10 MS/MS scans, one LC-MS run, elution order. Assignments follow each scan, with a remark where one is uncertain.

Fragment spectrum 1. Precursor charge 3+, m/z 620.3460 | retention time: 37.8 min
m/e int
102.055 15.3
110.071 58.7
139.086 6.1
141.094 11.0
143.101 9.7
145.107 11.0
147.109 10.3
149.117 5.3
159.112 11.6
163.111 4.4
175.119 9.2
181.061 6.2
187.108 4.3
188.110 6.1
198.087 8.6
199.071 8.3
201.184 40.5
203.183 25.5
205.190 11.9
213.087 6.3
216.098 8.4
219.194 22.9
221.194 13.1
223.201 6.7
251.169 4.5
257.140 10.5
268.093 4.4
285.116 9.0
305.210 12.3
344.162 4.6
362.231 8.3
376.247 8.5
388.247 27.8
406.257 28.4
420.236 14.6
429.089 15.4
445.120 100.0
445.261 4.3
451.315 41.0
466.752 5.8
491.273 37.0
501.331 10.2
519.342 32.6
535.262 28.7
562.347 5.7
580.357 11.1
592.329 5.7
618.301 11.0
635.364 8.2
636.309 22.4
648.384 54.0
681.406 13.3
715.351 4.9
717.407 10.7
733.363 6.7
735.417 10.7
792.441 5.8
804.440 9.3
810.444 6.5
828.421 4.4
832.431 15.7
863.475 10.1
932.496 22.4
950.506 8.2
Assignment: (itraq8)-TLESQSVETEK(itraq8)
Estimated probability: 99%
Not ruled out: -
Elemental formula: C65[13C]14H135N19[15N]2O29
Peak identities: 451.315 y1; 580.357 y2; 681.406 y3; 810.444 y4; 406.257 b1; 519.342 b2; 648.384 b3; 735.417 b4; 863.475 b5; 950.506 b6; 562.347 y2-H2O; 792.441 y4-H2O; 501.331 b2-H2O; 717.407 b4-H2O; 932.496 b6-H2O; 102.055 immonium E; 305.210 tag ion

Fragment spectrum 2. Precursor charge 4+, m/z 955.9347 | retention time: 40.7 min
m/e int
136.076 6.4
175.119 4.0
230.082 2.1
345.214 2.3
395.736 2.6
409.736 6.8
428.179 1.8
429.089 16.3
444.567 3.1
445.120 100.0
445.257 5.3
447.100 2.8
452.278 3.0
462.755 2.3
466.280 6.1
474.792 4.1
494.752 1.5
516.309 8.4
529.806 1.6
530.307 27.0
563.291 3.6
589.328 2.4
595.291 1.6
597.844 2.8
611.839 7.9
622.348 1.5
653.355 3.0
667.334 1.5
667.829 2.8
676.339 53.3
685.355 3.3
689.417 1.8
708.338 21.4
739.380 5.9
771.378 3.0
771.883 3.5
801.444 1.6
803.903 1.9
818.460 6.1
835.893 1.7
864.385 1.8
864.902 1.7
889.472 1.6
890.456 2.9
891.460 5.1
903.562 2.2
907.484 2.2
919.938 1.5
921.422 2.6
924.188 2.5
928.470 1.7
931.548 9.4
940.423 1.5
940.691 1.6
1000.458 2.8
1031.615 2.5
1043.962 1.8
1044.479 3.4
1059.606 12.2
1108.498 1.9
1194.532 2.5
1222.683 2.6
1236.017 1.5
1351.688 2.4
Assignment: (itraq8)-RVEELQYM(ox)GDESSANSSSDPESNPTSPM(ox)AGRR
Estimated probability: 90%
Not ruled out: -
Elemental formula: C146[13C]7H246N47[15N]O62S2
Peak identities: 175.119 y1; 494.752 y9++; 595.291 y11++; 708.338 y13++; 689.417 b3; 345.214 b3++; 818.460 b4; 409.736 b4++; 931.548 b5; 466.280 b5++; 1059.606 b6; 530.307 b6++; 1222.683 b7; 611.839 b7++; 685.355 b8++; 771.378 b10++; 835.893 b11++; 462.755 y9-CH4SO++; 563.291 y11-CH4SO++; 676.339 y13-CH4SO++; 801.444 b4-NH3; 1351.688 b8-H2O; 1194.532 b19-H2O++; 903.562 a5; 1031.615 a6; 428.179 internal PESN; 136.076 immonium Y; 771.883 b10++ iso1

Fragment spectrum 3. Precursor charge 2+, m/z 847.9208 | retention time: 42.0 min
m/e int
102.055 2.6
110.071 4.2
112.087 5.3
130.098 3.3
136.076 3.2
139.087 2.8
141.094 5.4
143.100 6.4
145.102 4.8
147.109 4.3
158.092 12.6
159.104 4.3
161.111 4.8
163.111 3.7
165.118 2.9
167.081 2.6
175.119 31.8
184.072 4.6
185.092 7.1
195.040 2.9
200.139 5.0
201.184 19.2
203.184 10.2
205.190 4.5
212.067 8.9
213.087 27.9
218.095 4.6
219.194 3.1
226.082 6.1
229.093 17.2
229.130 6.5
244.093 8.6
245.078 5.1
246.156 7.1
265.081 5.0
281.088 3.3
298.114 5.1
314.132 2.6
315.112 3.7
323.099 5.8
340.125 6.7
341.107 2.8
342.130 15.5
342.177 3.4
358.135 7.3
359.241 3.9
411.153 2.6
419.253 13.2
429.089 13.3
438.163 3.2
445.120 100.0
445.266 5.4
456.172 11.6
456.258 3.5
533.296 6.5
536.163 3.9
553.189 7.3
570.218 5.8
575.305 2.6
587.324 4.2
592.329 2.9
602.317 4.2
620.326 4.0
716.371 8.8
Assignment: (itraq8)-NNSFPDENNIAR
Estimated probability: 99%
Not ruled out: -
Elemental formula: C64[13C]7H111N22[15N]O25
Peak identities: 175.119 y1; 246.156 y2; 359.241 y3; 587.324 y5; 716.371 y6; 419.253 b1; 533.296 b2; 620.326 b3; 158.092 y1-NH3; 229.130 y2-NH3; 456.258 y4-NH3; 602.317 b3-H2O; 592.329 a3; 340.125 internal ENN-H2O; 342.130 internal PDE; 342.177 internal NNI; 358.135 internal ENN; 456.172 internal PDEN; 570.218 internal PDENN; 102.055 immonium E; 112.087 immonium R-NH3

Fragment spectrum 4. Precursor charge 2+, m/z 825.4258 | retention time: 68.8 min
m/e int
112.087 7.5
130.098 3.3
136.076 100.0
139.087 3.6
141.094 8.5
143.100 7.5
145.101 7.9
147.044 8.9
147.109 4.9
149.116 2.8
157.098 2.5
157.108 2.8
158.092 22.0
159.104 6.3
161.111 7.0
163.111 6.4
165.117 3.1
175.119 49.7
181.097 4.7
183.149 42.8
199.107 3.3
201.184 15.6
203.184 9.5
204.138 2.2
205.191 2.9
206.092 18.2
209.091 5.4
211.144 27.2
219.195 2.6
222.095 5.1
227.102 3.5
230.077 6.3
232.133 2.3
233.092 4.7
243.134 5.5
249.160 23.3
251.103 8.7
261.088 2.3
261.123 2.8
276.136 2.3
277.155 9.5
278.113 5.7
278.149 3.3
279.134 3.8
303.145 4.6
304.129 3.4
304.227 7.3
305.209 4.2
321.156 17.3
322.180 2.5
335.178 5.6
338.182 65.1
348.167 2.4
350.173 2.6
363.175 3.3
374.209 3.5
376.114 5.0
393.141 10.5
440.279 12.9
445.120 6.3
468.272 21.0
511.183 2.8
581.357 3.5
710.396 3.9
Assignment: (itraq8)-YLEPLYNDYR
Estimated probability: 98%
Not ruled out: -
Elemental formula: C70[13C]7H112N17[15N]O22
Peak identities: 175.119 y1; 338.182 y2; 468.272 b1; 581.357 b2; 710.396 b3; 157.108 y1-H2O; 158.092 y1-NH3; 321.156 y2-NH3; 440.279 a1; 183.149 internal PL-CO; 199.107 internal EP-CO; 209.091 internal EP-H2O; 211.144 internal PL; 227.102 internal EP; 230.077 internal ND; 243.134 internal LE; 249.160 internal LY-CO; 277.155 internal LY; 278.113 internal YN; 374.209 internal PLY; 393.141 internal YND; 112.087 immonium R-NH3; 136.076 immonium Y; 305.209 tag ion

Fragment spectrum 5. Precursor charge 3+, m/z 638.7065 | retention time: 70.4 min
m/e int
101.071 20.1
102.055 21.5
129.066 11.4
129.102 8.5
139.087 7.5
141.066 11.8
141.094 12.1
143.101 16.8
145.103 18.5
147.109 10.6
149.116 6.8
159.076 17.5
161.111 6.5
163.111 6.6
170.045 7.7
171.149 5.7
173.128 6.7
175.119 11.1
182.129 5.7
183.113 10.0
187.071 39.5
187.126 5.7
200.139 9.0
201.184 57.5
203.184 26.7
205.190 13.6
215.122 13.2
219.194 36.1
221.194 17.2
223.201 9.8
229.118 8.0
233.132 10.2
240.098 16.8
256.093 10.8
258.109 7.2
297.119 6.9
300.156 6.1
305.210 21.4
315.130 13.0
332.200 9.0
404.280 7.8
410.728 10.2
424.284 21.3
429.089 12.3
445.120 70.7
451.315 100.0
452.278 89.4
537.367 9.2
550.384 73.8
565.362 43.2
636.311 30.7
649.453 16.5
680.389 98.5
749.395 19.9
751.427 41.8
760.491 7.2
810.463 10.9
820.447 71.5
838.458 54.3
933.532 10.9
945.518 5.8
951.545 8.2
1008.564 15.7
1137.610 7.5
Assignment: (itraq8)-FLDASLGEQVVK(itraq8)
Estimated probability: 99%
Not ruled out: -
Elemental formula: C73[13C]14H144N20[15N]2O25
Peak identities: 451.315 y1; 550.384 y2; 649.453 y3; 452.278 b1; 565.362 b2; 680.389 b3; 751.427 b4; 838.458 b5; 951.545 b6; 1008.564 b7; 1137.610 b8; 760.491 y4-NH3; 820.447 b5-H2O; 933.532 b6-H2O; 424.284 a1; 537.367 a2; 810.463 a5; 141.066 internal AS-H2O; 159.076 internal AS; 187.071 internal DA; 229.118 internal LD; 240.098 internal EQ-H2O; 258.109 internal EQ; 297.119 internal GEQ-H2O; 300.156 internal LDA; 315.130 internal GEQ; 101.071 immonium Q; 102.055 immonium E; 305.210 tag ion

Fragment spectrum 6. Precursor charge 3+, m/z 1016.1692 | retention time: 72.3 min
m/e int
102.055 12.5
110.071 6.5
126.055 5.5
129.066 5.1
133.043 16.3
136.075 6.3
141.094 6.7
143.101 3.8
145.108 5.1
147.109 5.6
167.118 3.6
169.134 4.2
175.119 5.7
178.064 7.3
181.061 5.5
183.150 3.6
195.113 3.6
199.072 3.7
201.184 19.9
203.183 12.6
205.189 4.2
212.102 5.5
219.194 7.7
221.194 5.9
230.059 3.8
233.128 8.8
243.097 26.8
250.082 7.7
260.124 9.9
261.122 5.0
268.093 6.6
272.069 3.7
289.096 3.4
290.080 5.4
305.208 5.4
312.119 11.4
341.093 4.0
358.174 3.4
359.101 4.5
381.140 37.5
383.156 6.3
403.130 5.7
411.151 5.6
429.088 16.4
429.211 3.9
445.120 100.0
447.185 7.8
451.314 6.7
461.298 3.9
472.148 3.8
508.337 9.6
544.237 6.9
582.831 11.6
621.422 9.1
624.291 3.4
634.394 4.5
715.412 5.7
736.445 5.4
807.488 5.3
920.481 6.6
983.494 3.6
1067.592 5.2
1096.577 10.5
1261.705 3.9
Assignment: (ac)-AEC(cam)C(cam)VPVC(cam)QRPIC(cam)IPPPYADLGK(itraq8)
Estimated probability: 90%
Not ruled out: -
Elemental formula: C125[13C]7H212N35[15N]O38S4
Peak identities: 451.314 y1; 508.337 y2; 621.422 y3; 736.445 y4; 807.488 y5; 1067.592 y7; 582.831 y8++; 1261.705 y9; 243.097 b2; 403.130 b3; 102.055 immonium E; 133.043 immonium C(cam); 136.075 immonium Y; 305.208 tag ion

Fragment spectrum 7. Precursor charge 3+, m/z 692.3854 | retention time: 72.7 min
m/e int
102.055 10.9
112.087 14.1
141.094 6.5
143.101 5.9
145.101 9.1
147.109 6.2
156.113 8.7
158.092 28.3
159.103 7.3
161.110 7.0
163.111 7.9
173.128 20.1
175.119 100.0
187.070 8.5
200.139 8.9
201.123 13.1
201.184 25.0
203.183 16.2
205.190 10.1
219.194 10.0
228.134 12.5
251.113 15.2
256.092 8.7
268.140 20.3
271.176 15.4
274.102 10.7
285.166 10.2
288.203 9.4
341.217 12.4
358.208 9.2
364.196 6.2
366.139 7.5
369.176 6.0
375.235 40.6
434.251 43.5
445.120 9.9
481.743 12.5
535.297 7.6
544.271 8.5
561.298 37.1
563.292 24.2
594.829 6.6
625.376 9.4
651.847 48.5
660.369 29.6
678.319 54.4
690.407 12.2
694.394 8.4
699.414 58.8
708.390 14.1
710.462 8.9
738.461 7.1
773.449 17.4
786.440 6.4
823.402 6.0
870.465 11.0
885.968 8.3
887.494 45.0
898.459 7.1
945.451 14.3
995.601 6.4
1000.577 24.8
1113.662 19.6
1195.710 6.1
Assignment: (itraq8)-EEDQRLINLVGESLR
Estimated probability: 99%
Not ruled out: -
Elemental formula: C81[13C]7H151N26[15N]O30
Peak identities: 175.119 y1; 288.203 y2; 375.235 y3; 561.298 y5; 660.369 y6; 773.449 y7; 887.494 y8; 1000.577 y9; 1113.662 y10; 699.414 y12++; 434.251 b1; 563.292 b2; 678.319 b3; 481.743 b5++; 594.829 b7++; 651.847 b8++; 708.390 b9++; 786.440 b11++; 158.092 y1-NH3; 271.176 y2-NH3; 358.208 y3-NH3; 544.271 y5-NH3; 870.465 y8-NH3; 690.407 y12-H2O++; 945.451 b5-NH3; 885.968 b13-NH3++; 535.297 a2; 173.128 internal SL-CO; 187.070 internal GE; 200.139 internal IN-CO; 201.123 internal SL; 228.134 internal IN; 256.092 internal GES-H2O; 274.102 internal GES; 285.166 internal QR; 341.217 internal LIN; 102.055 immonium E; 112.087 immonium R-NH3

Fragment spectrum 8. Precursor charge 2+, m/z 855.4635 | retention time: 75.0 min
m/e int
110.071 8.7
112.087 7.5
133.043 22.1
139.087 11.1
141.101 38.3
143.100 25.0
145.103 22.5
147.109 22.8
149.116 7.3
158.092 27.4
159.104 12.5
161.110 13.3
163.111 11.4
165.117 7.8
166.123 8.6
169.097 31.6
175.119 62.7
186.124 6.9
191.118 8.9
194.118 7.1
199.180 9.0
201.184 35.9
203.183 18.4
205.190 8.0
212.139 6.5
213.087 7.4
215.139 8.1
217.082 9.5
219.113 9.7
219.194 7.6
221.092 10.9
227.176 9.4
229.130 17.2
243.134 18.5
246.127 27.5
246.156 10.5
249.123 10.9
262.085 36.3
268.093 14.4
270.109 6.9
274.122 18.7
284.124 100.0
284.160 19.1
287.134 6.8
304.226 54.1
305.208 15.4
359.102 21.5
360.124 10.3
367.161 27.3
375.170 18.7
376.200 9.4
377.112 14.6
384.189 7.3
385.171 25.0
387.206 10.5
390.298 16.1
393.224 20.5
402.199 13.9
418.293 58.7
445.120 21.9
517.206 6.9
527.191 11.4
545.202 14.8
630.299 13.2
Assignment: (itraq8)-LPADTC(cam)LLEFAR
Estimated probability: 90%
Not ruled out: -
Elemental formula: C69[13C]7H124N19[15N]O22S
Peak identities: 175.119 y1; 246.156 y2; 393.224 y3; 418.293 b1; 158.092 y1-NH3; 229.130 y2-NH3; 376.200 y3-NH3; 390.298 a1; 112.087 immonium R-NH3; 133.043 immonium C(cam); 305.208 tag ion

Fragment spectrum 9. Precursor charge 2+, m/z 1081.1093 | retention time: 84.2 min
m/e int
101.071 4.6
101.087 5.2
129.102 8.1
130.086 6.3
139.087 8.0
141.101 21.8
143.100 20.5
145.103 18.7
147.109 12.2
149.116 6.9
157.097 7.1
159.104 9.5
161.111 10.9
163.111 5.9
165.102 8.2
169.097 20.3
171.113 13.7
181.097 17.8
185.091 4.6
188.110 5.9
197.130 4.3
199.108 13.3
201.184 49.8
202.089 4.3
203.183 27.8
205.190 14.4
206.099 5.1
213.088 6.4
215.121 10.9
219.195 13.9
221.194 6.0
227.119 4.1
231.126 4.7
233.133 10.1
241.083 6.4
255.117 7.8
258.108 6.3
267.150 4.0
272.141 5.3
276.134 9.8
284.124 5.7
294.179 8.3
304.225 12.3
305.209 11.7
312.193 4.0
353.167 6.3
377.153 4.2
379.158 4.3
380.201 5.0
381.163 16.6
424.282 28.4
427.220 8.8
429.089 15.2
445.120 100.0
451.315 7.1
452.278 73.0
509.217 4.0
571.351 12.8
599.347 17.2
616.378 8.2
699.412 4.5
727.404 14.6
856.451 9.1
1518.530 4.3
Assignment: (itraq8)-FFQELPTLDPAFK(itraq8)
Estimated probability: 90%
Not ruled out: -
Elemental formula: C90[13C]14H157N21[15N]2O26
Peak identities: 451.315 y1; 452.278 b1; 599.347 b2; 727.404 b3; 856.451 b4; 424.282 a1; 571.351 a2; 699.412 a3; 284.124 internal DPA; 294.179 internal LPT-H2O; 312.193 internal LPT; 427.220 internal PTLD; 101.071 immonium Q; 305.209 tag ion

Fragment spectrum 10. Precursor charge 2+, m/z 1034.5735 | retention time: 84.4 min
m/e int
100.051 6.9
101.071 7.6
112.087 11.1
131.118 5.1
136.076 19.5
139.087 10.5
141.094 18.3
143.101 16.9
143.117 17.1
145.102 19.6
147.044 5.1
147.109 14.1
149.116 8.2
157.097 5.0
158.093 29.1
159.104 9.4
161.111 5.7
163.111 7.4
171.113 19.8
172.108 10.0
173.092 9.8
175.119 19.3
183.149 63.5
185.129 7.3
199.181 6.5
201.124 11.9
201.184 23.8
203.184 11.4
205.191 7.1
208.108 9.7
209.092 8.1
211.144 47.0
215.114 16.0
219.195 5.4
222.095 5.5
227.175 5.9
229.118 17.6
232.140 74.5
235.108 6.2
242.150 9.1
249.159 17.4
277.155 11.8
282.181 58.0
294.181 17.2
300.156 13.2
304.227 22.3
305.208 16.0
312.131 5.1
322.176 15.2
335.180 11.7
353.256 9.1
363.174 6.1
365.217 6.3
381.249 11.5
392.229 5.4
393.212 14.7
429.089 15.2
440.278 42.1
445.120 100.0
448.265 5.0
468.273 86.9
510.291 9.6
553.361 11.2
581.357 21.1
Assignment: (itraq8)-YLLQPIAVEVFSGDGR
Estimated probability: 80%
Not ruled out: -
Peak identities: 175.119 y1; 232.140 y2; 468.273 b1; 581.357 b2; 158.093 y1-NH3; 215.114 y2-NH3; 440.278 a1; 553.361 a2; 282.181 internal PIA; 300.156 internal AVE; 381.249 internal PIAV; 510.291 internal PIAVE; 101.071 immonium Q; 112.087 immonium R-NH3; 136.076 immonium Y; 305.208 tag ion

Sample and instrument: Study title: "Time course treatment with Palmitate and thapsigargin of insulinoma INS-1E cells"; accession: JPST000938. The specimen is from Rattus rattus. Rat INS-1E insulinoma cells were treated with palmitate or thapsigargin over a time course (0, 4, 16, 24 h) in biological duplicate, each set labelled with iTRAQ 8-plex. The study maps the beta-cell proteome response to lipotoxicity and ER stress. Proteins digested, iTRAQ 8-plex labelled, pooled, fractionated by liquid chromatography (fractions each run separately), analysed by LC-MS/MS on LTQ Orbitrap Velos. Conditions of this sample: material: INS-1E insulinoma cells; strain: INS-1E. Digestion: trypsin. Run on LTQ Orbitrap Velos, fragmented with HCD.